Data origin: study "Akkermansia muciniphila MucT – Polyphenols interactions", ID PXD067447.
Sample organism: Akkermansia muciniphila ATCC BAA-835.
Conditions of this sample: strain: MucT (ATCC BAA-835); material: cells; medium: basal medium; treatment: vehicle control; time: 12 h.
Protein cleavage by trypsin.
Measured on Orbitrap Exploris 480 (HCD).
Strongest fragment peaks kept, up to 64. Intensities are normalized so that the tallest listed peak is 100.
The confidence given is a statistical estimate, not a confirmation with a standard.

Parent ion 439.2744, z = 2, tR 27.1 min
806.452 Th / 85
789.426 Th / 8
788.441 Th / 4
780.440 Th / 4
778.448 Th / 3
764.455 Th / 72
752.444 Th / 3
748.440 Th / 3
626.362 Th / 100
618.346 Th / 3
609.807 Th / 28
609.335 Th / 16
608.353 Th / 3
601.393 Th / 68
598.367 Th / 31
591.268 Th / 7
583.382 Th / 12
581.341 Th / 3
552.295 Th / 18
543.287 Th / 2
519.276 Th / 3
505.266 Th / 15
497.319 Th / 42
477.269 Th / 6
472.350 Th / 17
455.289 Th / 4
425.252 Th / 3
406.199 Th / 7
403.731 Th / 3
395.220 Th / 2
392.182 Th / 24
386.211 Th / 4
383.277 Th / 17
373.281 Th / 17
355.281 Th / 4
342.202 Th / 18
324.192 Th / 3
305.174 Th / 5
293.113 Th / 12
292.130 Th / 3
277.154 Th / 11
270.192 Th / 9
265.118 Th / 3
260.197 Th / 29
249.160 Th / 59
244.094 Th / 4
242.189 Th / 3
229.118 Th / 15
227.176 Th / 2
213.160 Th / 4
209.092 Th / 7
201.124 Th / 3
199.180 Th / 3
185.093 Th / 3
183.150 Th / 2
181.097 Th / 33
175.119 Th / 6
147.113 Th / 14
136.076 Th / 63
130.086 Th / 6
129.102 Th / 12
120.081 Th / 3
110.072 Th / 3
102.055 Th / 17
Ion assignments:
| m/z | ion |
|---|---|
| 147.113 | y1 |
| 260.197 | y2 |
| 373.281 | y3 |
| 472.350 | y4 |
| 601.393 | y5 |
| 764.455 | y6 |
| 277.154 | b2 |
| 406.199 | b3 |
| 505.266 | b4 |
| 618.346 | b5 |
| 129.102 | y1-H2O |
| 130.086 | y1-NH3 |
| 242.189 | y2-H2O |
| 583.382 | y5-H2O |
| 249.160 | a2 |
| 477.269 | a4 |
| 324.192 | EVI-H2O internal |
| 342.202 | EVI internal |
| 392.182 | YEV internal |
| 455.289 | EVIL internal |
| 102.055 | Imm-E |
| 136.076 | Imm-Y |
Putative peptide: LYEVILK
Confidence in the match: 0.99
Mods: none; Elemental formula: C43H72N8O11; Intensity explained: 48%; Backbone bonds with an ion: 6 of 6; Protein match: Uncharacterized protein (Amuc_1717, B2UMH9); Observed mass: 876.534 Da